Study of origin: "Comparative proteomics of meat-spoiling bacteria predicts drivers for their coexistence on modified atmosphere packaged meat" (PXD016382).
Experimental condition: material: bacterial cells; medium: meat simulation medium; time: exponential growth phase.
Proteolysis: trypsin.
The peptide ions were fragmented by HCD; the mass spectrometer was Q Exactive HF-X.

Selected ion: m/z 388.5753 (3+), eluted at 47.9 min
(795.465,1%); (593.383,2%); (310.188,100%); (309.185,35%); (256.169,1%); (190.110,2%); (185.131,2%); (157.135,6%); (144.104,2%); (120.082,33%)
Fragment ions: 157.14: a2, 185.13: b2, 256.17: b3, 593.38: y5, 795.47: y7
Candidate sequences:
1) AIAIAMPHVIK, probability 80%